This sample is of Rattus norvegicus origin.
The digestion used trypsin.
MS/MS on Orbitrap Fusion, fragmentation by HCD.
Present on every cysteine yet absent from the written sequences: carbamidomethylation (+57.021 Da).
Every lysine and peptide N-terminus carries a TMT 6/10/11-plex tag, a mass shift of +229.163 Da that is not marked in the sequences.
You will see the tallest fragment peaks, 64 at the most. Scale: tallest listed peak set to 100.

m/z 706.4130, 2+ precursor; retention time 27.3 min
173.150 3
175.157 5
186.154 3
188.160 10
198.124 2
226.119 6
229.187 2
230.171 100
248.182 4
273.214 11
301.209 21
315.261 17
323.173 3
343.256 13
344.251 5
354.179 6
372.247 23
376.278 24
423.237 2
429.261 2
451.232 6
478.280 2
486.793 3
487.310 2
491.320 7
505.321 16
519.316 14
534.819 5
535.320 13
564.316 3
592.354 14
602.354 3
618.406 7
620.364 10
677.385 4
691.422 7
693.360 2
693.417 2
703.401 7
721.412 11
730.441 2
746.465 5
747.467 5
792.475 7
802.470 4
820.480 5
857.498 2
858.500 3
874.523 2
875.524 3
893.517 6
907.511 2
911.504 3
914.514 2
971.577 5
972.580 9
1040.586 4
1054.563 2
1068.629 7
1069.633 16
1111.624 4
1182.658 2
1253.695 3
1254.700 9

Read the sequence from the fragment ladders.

With a charge of 2+, the precursor at m/z 706.4130 amounts to 1410.811 Da as a neutral molecule.

y ions, from the C-terminus, starting at water plus a proton (19.018):
y1 376.278: +357.260 = K(+229.16)
y2 505.321: +129.043 = E
y3 592.354: +87.033 = S
y4 691.422: +99.068 = V
y5 792.475: +101.053 = T
y6 893.517: +101.042 = T
y7 1040.586: +147.069 = F
y8 1111.624: +71.038 = A
Delta mass, final y ion to intact peptide (MH+): 300.19 = A with the terminal +229.16

b fragments, read from the N-terminus, starting with one proton (1.007):
b1 301.209: +300.202 = A with the terminal +229.16
b2 372.247: +71.038 = A
b3 519.316: +147.069 = F
b4 620.364: +101.048 = T
b5 721.412: +101.048 = T
b6 820.480: +99.068 = V
b7 907.511: +87.031 = S
Between the last b ion and the whole peptide (MH+ - H2O): 486.30 = a gap that fits E + K(+229.16) (order open)

Assigned peptide AAFTTVSEK, theoretical mass 1410.812 Da.

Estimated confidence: 99%
Fragment matches: 376.28: y1 | 505.32: y2 | 592.35: y3 | 691.42: y4 | 792.48: y5 | 893.52: y6 | 1040.59: y7 | 1111.62: y8 | 301.21: b1 | 372.25: b2 | 519.32: b3 | 620.36: b4 | 721.41: b5 | 820.48: b6 | 907.51: b7 | 487.31: y2-H2O | 602.35: b4-H2O | 703.40: b5-H2O | 802.47: b6-H2O | 273.21: a1 | 344.25: a2 | 491.32: a3 | 693.42: a5 | 230.17: intact tag
Probable co-eluting peptide: LPPQQIEK/2 at m/z 705.94, with 618.41: y3 | 746.47: y4 | 874.52: y5 | 971.58: y6 | 1068.63: y7